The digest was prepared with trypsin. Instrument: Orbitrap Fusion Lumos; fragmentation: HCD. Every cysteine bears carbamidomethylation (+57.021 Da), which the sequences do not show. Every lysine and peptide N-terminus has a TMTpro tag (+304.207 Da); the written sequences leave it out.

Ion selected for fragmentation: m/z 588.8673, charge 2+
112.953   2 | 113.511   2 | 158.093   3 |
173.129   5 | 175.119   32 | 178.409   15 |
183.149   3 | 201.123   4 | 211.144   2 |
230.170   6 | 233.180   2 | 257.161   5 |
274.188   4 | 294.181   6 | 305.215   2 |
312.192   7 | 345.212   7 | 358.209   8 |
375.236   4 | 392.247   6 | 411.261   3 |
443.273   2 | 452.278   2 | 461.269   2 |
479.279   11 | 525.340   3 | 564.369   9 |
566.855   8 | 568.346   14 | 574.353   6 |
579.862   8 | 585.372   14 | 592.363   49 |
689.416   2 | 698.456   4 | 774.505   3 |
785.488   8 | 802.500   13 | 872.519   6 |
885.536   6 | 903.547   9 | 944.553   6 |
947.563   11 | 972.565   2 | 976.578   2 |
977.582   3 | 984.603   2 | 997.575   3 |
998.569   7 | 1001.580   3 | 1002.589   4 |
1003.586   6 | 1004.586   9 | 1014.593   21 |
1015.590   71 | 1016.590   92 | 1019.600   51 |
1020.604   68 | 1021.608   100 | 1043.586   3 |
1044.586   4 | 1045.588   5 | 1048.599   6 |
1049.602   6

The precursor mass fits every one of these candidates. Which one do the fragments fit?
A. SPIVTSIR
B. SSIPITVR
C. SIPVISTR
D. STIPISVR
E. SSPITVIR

Answer: B

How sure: almost certain, 99%
Labelled peaks: y1-NH3 158.093, y1 175.119, y2-NH3 257.161, y2 274.188, int(PIT-H2O) 294.181, whole tag 305.215, int(PIT) 312.192, y3-NH3 358.209, y3 375.236, b1 392.247, int(SIPI) 411.261, b2-H2O 461.269, b2 479.279, a3 564.369, y5-NH3 568.346, b3-H2O 574.353, precursor-H2O 2+ 579.862, y5 585.372, b3 592.363, b4 689.416, y6 698.456, a5 774.505, y7 785.488, b5 802.500, b6-H2O 885.536, b6 903.547, b7-H2O 984.603